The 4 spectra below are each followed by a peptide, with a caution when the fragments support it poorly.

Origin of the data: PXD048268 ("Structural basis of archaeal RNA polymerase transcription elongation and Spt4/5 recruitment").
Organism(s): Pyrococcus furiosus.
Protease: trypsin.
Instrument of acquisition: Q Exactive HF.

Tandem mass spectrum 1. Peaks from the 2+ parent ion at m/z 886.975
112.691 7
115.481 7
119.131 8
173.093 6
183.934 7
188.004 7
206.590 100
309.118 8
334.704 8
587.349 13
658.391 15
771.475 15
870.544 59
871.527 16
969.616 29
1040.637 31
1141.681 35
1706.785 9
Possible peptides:
- EAGDGTTTAVVIAGELLR | 90%
Mods: none | Formula: C75H129N21O28 | Protein match: Thermosome subunit (PFDSM3638_09940, A0A5C0XS07)
Annotated peaks:
112.691 7 unassigned
115.481 7 unassigned
119.131 8 unassigned
173.093 6 a2
183.934 7 unassigned
188.004 7 unassigned
206.590 100 unassigned
309.118 8 unassigned
334.704 8 unassigned
587.349 13 y5
658.391 15 y6
771.475 15 y7
870.544 59 y8
871.527 16 unassigned
969.616 29 y9
1040.637 31 y10
1141.681 35 y11
1706.785 9 unassigned

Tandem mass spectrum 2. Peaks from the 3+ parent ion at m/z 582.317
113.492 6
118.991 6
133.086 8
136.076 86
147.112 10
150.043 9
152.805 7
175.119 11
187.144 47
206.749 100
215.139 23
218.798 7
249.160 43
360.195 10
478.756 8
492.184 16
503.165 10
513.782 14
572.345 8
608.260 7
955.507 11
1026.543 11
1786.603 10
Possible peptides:
- YITIIDAPGHRDFVK | 60%
Annotated peaks:
113.492 6 unassigned
118.991 6 unassigned
133.086 8 unassigned
136.076 86 immonium Y
147.112 10 y1
150.043 9 unassigned
152.805 7 unassigned
175.119 11 unassigned
187.144 47 unassigned
206.749 100 unassigned
215.139 23 unassigned
218.798 7 unassigned
249.160 43 a2
360.195 10 b3-H2O
478.756 8 unassigned
492.184 16 unassigned
503.165 10 unassigned
513.782 14 y9²⁺
572.345 8 unassigned
608.260 7 unassigned
955.507 11 y8
1026.543 11 y9
1786.603 10 unassigned

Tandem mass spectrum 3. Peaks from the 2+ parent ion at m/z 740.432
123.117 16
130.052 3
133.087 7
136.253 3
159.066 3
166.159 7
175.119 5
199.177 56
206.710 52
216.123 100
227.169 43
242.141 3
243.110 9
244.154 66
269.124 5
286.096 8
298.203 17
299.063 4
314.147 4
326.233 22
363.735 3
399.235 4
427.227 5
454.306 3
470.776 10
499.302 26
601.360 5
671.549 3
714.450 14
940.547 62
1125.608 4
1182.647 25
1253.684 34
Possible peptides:
- ILAGGGAPEIELAIR | 99%
Mods: none | Formula: C66H114N18O20 | Protein match: Thermosome subunit (PFDSM3638_09940, A0A5C0XS07)
Annotated peaks:
123.117 16 unassigned
130.052 3 unassigned
133.087 7 unassigned
136.253 3 unassigned
159.066 3 unassigned
166.159 7 unassigned
175.119 5 y1
199.177 56 unassigned
206.710 52 unassigned
216.123 100 unassigned
227.169 43 unassigned
242.141 3 unassigned
243.110 9 internal AGGG
244.154 66 unassigned
269.124 5 unassigned
286.096 8 unassigned
298.203 17 unassigned
299.063 4 unassigned
314.147 4 unassigned
326.233 22 unassigned
363.735 3 unassigned
399.235 4 unassigned
427.227 5 unassigned
454.306 3 unassigned
470.776 10 y8²⁺
499.302 26 unassigned
601.360 5 y5
671.549 3 unassigned
714.450 14 y6
940.547 62 y8
1125.608 4 unassigned
1182.647 25 y12
1253.684 34 y13

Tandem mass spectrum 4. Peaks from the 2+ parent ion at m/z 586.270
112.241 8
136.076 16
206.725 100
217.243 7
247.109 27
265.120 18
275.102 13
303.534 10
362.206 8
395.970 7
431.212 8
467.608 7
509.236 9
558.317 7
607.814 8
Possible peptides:
- EYQELM(ox)NTK | 70%
Annotated peaks:
112.241 8 unassigned
136.076 16 immonium Y
206.725 100 unassigned
217.243 7 unassigned
247.109 27 unassigned
265.120 18 a2
275.102 13 b2-H2O
303.534 10 unassigned
362.206 8 y3
395.970 7 unassigned
431.212 8 y7-H2O²⁺
467.608 7 unassigned
509.236 9 y4
558.317 7 unassigned
607.814 8 unassigned